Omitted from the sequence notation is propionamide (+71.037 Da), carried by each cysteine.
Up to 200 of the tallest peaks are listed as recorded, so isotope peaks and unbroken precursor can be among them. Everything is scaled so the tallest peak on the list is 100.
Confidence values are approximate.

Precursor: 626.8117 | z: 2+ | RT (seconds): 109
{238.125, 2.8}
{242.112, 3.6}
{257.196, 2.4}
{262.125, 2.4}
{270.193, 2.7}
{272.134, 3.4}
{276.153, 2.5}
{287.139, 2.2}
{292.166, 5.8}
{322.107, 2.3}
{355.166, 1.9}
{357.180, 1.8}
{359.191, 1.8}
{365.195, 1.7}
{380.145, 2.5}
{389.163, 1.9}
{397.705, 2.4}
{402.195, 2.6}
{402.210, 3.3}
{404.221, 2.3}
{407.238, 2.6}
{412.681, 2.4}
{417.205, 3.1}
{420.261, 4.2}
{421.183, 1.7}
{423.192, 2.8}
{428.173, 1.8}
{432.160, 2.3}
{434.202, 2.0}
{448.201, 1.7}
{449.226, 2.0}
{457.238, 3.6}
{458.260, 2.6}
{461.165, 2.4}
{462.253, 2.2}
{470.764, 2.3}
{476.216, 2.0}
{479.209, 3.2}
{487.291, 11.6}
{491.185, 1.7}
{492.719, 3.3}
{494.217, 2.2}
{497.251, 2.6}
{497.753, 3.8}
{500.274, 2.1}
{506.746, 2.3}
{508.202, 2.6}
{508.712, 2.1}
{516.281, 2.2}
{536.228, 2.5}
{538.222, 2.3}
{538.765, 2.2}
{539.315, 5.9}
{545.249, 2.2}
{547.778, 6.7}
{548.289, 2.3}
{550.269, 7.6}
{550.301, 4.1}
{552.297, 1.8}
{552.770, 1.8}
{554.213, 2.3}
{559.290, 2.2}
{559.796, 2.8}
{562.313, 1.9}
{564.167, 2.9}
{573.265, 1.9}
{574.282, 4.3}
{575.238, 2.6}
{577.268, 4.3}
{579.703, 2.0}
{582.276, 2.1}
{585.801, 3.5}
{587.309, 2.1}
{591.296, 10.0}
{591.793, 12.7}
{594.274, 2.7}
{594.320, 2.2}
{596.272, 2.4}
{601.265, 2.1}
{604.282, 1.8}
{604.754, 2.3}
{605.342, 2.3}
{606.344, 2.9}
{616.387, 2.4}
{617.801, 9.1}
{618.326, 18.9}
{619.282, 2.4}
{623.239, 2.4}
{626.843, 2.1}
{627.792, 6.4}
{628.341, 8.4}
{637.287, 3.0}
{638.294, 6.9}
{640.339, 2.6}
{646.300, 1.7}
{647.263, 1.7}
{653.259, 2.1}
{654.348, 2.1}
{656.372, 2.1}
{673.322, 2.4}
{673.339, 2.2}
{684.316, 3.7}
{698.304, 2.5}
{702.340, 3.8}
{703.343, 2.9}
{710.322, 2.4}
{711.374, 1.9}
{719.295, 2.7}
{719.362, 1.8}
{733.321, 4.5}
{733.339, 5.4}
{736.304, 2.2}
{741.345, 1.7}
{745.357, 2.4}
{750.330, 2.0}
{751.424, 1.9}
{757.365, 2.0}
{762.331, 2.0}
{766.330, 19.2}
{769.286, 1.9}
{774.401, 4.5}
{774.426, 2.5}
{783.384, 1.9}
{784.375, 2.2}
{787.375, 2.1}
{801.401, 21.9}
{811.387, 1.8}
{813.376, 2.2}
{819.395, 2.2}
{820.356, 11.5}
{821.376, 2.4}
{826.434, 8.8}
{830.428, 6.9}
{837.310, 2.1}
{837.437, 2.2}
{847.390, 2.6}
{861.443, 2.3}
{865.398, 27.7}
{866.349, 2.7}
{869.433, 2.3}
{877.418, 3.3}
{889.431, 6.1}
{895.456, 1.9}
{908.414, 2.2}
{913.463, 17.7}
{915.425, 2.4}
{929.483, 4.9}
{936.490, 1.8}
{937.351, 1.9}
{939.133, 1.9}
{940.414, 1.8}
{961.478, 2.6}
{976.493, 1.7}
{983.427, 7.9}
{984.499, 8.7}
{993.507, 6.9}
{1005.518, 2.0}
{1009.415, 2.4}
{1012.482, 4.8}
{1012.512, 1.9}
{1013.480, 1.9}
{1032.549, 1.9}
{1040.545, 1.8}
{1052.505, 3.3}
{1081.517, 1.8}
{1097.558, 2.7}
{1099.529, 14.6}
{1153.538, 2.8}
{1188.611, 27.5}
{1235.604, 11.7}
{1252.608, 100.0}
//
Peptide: ASTKVEVDM(+15.99)EK, 0.99
PTMs: oxidation on M9
Theoretical neutral mass: 1251.6017 Da
Precursor mass error: +5.7 ppm
Matched intensity: 37%
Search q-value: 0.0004
Source protein: Vesicle-fusing ATPase (NSF, P46459)
Residues: 459-469
Taxon: Homo sapiens
Measured neutral mass: 1251.609 Da
Explained peaks:
y2: 276.15
y3: 423.19
y4: 538.22
y5: 637.29
y6: 766.33
y7: 865.40
y8: 993.51
y8(2+): 497.25
y9(2+): 547.78
y10(2+): 591.30
b5: 487.29
b8: 830.43
y3-CH4SO: 359.19
y5-H2O: 619.28
y7-CH4SO: 801.40
y7-H2O: 847.39
y9-H2O(2+): 538.77
y10-CH4SO(2+): 559.29
y10-H2O(2+): 582.28
b3-H2O: 242.11
b9-CH4SO: 913.46
b10-NH3(2+): 545.25
parent-H2O(2+): 617.80
parent: 1252.61
y10-CH4SO(2+)+i: 559.80
y10(2+)+i: 591.79

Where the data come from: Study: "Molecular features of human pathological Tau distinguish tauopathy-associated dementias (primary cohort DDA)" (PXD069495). The sample was sourced from Homo sapiens. Conditions of this sample: material: cerebral cortex; clinical group: Alzheimer disease; extract: sarkosyl-insoluble fraction. Proteolysis was carried out with trypsin. Data were collected on timsTOF Pro.